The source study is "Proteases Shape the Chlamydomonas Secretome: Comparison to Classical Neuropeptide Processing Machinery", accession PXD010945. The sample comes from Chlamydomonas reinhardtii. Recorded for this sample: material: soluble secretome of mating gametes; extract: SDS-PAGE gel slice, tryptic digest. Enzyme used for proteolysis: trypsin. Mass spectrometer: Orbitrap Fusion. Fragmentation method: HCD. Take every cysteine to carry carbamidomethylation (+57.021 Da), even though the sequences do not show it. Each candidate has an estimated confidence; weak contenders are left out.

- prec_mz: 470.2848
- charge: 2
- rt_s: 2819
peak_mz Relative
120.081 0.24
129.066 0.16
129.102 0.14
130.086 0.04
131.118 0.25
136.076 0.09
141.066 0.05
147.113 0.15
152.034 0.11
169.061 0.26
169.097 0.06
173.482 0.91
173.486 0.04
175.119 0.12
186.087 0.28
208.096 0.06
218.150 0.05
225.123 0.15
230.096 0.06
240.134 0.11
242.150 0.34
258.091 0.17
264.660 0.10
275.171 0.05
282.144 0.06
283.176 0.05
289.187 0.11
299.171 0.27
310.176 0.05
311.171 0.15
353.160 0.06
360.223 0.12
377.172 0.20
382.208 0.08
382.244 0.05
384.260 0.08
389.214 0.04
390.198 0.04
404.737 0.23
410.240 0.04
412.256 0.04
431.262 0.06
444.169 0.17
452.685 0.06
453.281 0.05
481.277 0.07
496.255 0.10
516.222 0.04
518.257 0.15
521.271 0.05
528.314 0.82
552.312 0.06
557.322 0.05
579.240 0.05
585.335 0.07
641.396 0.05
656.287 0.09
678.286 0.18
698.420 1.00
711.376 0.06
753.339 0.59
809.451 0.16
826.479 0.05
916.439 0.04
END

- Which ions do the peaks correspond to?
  {"147.11": "y1 +K", "218.15": "y2 +A", "289.19": "y3 +A", "360.22": "y4 +A", "431.26": "y5 +A", "528.31": "y6 +P", "264.66": "y6++", "641.40": "y7 +L", "698.42": "y8 +G", "826.48": "y9 +Q", "242.15": "b2 +LQ", "299.17": "b3 +G", "412.26": "b4 +L", "129.10": "y1-H2O", "130.09": "y1-NH3", "809.45": "y9-NH3", "225.12": "b2-NH3", "282.14": "b3-NH3", "384.26": "a4", "240.13": "internal PAA", "311.17": "internal PAAA", "382.21": "internal PAAAA"}

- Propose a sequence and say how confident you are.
  LQGLPAAAAK (0.99)

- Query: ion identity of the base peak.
  m/z: 698.420 | Ion: y8 | Description: the last 8 residues (GLPAAAAK), charge 1+